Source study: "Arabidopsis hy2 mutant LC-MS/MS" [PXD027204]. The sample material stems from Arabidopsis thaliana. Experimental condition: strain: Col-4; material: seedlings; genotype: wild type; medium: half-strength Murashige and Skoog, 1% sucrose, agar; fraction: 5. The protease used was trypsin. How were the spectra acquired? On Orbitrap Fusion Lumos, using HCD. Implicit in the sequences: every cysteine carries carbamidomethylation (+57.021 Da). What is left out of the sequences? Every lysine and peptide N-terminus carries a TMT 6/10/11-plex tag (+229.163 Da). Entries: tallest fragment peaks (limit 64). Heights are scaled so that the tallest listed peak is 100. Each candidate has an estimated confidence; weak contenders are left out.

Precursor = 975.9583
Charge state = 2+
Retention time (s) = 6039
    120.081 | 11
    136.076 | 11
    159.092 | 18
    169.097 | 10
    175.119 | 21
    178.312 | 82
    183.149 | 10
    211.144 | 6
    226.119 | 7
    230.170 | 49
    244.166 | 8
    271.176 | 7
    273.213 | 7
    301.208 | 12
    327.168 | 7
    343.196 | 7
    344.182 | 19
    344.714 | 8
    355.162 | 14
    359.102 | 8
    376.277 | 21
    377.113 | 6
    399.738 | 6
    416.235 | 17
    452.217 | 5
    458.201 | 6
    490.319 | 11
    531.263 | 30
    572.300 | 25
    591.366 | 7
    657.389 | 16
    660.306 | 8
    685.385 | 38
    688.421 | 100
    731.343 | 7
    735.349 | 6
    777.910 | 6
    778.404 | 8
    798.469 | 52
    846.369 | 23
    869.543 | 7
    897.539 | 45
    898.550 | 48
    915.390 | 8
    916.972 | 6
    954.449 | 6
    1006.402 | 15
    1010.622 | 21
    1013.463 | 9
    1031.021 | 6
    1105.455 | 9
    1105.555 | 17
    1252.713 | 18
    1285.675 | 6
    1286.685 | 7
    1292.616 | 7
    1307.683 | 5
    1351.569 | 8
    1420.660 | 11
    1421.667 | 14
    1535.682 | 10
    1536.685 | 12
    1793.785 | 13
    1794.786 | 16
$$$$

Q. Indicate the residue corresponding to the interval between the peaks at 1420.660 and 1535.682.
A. Difference 115.022, in line with aspartate (D) (residue mass 115.027).

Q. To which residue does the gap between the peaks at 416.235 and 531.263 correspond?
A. Delta = 115.028; match: aspartate (D) (residue mass 115.027).

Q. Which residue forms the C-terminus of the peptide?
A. Arginine, written R.

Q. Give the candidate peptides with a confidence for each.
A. ADDEADCVYTFFLR [0.99]

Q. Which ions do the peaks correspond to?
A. 120.081 -> imm. F, 136.076 -> imm. Y, 175.119 -> y1, 230.170 -> intact tag, 271.176 -> y2-NH3, 273.213 -> a1, 301.208 -> b1, 416.235 -> b2, 531.263 -> b3, 660.306 -> b4, 731.343 -> b5, 846.369 -> b6, 1006.402 -> b7, 1105.555 -> y8, 1351.569 -> b10-H2O, 1420.660 -> y11, 1421.667 -> y11 iso1, 1535.682 -> y12, 1536.685 -> y12 iso1

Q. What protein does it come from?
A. PLAT domain-containing protein 2 (PLAT2, Q9SIE7), residues 25 to 38.